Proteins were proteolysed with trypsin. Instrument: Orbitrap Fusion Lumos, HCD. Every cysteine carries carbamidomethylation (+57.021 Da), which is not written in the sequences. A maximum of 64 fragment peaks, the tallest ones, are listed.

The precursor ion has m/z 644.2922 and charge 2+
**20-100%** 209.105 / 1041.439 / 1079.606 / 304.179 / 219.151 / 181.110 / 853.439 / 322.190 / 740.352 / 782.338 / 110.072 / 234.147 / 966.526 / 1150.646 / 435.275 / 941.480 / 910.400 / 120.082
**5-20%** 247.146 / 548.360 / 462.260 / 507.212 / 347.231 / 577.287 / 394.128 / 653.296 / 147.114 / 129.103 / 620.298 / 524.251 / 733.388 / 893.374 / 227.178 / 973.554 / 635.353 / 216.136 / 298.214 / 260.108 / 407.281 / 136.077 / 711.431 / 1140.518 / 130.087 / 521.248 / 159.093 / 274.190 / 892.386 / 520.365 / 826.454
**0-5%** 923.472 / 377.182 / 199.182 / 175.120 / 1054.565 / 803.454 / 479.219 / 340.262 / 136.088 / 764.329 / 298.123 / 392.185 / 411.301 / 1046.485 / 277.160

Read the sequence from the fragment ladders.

The precursor ion (m/z 644.2922, charge 2+) has a neutral mass of 1286.570 Da.

y series read C-terminus first; origin at water plus a proton (19.018):
y ion 377.182: +358.164 = a gap that this step does not resolve
y ion 524.251: +147.069 = F
y ion 653.296: +129.045 = E
y ion 782.338: +129.042 = E
y ion 910.400: +128.062 = Q
y ion 1041.439: +131.039 = M
y ion 1140.518: +99.079 = V
The gap from the last y ion to the whole peptide (MH+) is 147.06, which corresponds to F

b series, reading in from the N-terminus, initial value a proton (1.007):
b2 247.146: +246.139 = perhaps F + V (order unknown)
b ion 764.329: +517.183 = a gap that this step does not resolve

So far the sequence reads FVMQEEF(358.164 Da), with masses in place of the unread parts.

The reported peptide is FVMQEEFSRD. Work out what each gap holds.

SRD weighs 358.160, for the gap of 358.164.
Total: 1286.560 Da calculated, 1286.570 Da from the precursor.

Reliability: 99%
Identified fragments: 377.182 = y3, 524.251 = y4, 653.296 = y5, 782.338 = y6, 910.400 = y7, 1041.439 = y8, 1140.518 = y9, 247.146 = b2, 764.329 = b6, 892.386 = y7-H2O, 893.374 = y7-NH3, 219.151 = a2, 120.082 = imm. F